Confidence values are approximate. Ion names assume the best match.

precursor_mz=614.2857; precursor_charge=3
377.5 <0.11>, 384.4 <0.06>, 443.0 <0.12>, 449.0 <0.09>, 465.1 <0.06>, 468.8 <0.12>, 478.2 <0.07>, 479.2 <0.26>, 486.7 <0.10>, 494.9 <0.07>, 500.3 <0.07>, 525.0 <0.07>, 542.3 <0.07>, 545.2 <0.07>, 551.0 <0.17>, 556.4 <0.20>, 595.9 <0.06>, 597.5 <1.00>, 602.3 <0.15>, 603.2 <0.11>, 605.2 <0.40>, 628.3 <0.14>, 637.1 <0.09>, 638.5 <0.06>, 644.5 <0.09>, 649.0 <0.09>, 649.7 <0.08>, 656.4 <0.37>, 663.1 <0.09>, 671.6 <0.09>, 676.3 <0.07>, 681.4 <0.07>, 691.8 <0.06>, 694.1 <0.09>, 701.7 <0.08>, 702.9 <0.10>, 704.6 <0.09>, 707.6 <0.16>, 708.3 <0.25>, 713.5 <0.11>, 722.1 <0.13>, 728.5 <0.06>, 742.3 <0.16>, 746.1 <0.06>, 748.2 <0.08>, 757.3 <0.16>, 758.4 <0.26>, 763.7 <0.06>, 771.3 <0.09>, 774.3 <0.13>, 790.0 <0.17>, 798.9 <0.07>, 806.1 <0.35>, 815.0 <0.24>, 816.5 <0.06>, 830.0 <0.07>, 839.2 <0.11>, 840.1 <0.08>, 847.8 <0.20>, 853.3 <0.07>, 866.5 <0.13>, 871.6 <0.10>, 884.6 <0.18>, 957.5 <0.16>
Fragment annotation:
y4	500.3
y5 +Q	628.3
y6 +N	742.3
y8 +SQ	957.5
y16(2+)	815.0
y17(2+) +L	871.6
b10	884.6
b10(2+)	443.0
b14(2+)	671.6
y6-H3PO4	644.5
y7-NH3	853.3
y16-H2O(2+)	806.1
b15-H2O(2+)	746.1
Best hit: VLGQAGSSALSQNQS(ph)GEK, fairly high
Elemental formula: C71H122N23O32P
Monoisotopic mass: 1839.8364 Da
Intensity explained: 21%
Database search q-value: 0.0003

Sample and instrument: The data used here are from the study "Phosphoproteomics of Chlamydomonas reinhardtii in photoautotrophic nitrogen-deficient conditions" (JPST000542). Sample details: organism: Chlamydomonas reinhardtii; material: cells; genotype: tar1-1 mutant; medium: photoautotrophic, nitrogen-deficient, air with 5% CO2. Peptides were generated by digestion with trypsin. What were the spectra measured on? LTQ Orbitrap. Fragment tolerance: 0.5 m/z.